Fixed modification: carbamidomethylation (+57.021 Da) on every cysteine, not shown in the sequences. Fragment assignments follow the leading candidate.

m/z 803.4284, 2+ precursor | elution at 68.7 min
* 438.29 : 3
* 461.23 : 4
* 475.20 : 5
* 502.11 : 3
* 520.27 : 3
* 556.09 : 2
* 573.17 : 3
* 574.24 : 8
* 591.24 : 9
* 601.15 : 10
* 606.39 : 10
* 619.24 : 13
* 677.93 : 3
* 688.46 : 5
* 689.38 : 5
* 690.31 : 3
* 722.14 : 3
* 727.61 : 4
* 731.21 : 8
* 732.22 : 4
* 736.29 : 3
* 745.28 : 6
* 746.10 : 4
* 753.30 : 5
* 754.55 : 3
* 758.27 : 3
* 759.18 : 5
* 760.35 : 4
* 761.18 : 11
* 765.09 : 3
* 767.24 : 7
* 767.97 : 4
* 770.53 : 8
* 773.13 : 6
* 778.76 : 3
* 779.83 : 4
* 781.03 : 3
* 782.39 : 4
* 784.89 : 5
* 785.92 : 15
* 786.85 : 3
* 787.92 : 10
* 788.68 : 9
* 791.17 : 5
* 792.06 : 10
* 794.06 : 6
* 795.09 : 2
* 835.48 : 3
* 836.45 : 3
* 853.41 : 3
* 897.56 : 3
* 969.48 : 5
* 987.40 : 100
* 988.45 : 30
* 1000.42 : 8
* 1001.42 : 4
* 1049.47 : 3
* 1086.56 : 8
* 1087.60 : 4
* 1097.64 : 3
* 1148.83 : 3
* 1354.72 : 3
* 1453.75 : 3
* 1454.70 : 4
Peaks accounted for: 438.29: y3, 606.39: y5, 753.30: y6, 987.40: y8, 1086.56: y9, 520.27: b5, 619.24: b6, 853.41: b8, 1000.42: b9, 1354.72: b12, 1453.75: b13, 736.29: y6-17, 969.48: y8-18, 502.11: b5-18, 601.15: b6-18, 591.24: a6, 988.45: y8 13C, 1001.42: b9 13C, 1087.60: y9 13C
Ranked matches:
  YGGELVPHFPAWVK(+6)	99%
Modified residues: a heavy SILAC label on K14 | Theoretical neutral mass: 1604.8447 Da | Intensity explained: 51% | Cleavages seen: 7 of 13 | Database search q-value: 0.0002 | Protein match: Filamin-B (Flnb, Q80X90) | Protein positions: 1208-1221 | Taxon: Mus musculus | Neutral mass: 1604.842 Da | Order not fixed by the main ion series: Y1-L5, P7-H8, P10-A11

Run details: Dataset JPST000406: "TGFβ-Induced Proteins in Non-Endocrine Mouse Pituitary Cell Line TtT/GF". Material from Mus musculus was analysed. Enzyme: trypsin. Instrument used: LTQ Orbitrap. Fragments were measured at unit resolution, so match them within 0.5 m/z.